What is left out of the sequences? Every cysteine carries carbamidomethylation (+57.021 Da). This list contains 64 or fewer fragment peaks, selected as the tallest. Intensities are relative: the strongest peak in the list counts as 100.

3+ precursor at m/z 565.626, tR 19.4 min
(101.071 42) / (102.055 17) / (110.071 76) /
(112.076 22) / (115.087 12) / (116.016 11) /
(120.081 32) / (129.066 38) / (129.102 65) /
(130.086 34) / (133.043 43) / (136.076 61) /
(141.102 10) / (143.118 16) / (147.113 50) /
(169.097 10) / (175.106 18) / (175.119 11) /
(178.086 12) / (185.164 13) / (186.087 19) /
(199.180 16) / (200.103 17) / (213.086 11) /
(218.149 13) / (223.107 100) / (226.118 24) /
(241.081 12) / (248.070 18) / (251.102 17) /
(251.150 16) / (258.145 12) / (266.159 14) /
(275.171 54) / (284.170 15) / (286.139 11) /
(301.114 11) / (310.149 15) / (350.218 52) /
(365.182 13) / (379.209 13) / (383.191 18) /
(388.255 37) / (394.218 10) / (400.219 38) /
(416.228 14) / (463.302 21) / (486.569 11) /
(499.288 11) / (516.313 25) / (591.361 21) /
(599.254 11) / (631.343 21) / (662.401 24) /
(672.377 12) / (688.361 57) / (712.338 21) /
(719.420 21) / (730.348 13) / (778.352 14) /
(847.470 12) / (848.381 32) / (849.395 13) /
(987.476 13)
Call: IVHLQAGQCGN[Deamidated]QIGAK
Assignment confidence: 50%
Also possible: IVHIQAGQCGN[Deamidated]QIGAK 50%
I/L variants: identical fragment masses.
Ion assignments for the leading candidate: 147.113 y1, 218.149 y2, 275.171 y3, 388.255 y4, 516.313 y5, 631.343 y6, 688.361 y7, 350.218 b3, 463.302 b4, 591.361 b5, 662.401 b6, 719.420 b7, 847.470 b8, 129.102 y1-H2O, 130.086 y1-NH3, 258.145 y3-NH3, 499.288 y5-NH3, 185.164 a2, 301.114 internal-GN[Deamidated]Q, 379.209 internal-HLQ, 101.071 imm Q, 110.071 imm H, 133.043 imm C(cam)

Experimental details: The analysed material came from Homo sapiens. Conditions of this sample: run type: fraction series; material: post-mortem brain tissue; clinical group: dementia; fraction: ERLIC fraction 06. Peptides were fragmented with HCD.